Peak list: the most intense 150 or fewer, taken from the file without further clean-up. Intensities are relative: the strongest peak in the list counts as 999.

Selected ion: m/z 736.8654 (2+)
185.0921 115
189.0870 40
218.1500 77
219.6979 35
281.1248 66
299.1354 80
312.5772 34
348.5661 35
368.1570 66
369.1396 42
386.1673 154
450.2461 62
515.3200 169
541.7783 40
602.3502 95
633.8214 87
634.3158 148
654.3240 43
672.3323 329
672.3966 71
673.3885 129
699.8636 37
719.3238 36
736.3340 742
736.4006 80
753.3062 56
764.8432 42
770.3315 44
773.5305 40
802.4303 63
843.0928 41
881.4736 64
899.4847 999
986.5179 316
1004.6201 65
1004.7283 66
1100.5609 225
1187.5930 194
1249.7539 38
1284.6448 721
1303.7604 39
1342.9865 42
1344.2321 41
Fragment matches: 218.1500 [y2+ +AK]; 515.3200 [y5+ +PSL]; 602.3502 [y6+ +S]; 673.3885 [y7+ +A]; 802.4303 [y8+ +E]; 899.4847 [y9+ +P]; 450.2461 [y9++]; 986.5179 [y10+ +S]; 1100.5609 [y11+ +N]; 1187.5930 [y12+ +S]; 1284.6448 [y13+ +P]; 189.0870 [b2+ +TS]; 881.4736 [y9-H2O+]; 541.7783 [y11-H2O++]; 633.8214 [y13-H2O++]; 634.3158 [y13-NH3++]; 185.0921 [internal SP]; 281.1248 [internal PSN-H2O]; 299.1354 [internal PSN]; 386.1673 [internal SPSN]
Candidate peptides:
1. TSPSNSPEASPSLAK | 0.99
PTMs: none
Calculated mass: 1471.7155 Da
Share of listed intensity explained: 65%
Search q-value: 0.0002
Protein's organism: Saccharomyces cerevisiae
Order not fixed by the main ion series: T1-S2, P11-L13, A14-K15

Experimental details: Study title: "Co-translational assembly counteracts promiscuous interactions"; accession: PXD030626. Taxonomy: Saccharomyces cerevisiae. Conditions of this sample: material: affinity pull-down eluate. The digesting enzyme was trypsin. The instrument in this experiment was Orbitrap Fusion Lumos. The software merged each recognised isotope cluster into one peak at charge 1.